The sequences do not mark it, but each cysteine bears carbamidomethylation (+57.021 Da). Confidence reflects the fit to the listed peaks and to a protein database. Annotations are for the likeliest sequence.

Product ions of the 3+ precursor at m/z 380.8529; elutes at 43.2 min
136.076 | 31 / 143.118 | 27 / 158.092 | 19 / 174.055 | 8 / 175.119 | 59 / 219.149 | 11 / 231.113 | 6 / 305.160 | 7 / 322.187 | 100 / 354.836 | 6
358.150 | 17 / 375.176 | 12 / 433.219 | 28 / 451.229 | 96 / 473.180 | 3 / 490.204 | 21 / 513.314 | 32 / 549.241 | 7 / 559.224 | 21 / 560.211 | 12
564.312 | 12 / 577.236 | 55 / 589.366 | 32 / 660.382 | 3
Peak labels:
- 175.119: y1+
- 322.187: y2+
- 451.229: y3+
- 564.312: y4+
- 375.176: b2+
- 490.204: b3+
- 577.236: b4+
- 158.092: y1-NH3+
- 305.160: y2-NH3+
- 433.219: y3-H2O+
- 358.150: b2-NH3+
- 473.180: b3-NH3+
- 559.224: b4-H2O+
- 560.211: b4-NH3+
- 549.241: a4+
Interpretation: W(+31.99)RDSLEFR
Assignment confidence: 0.90
Monoisotopic mass: 1139.5360 Da; Mass error: +0.8 ppm; Share of listed intensity explained: 75%; Bond coverage: 6 of 7; Observed mass: 1139.537 Da; Residues the ladder does not order: W1-R2

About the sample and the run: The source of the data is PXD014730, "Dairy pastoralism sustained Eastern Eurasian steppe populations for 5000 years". Material from Homo sapiens was analysed. The proteins underwent trypsin digestion. For these measurements the instrument was Q Exactive.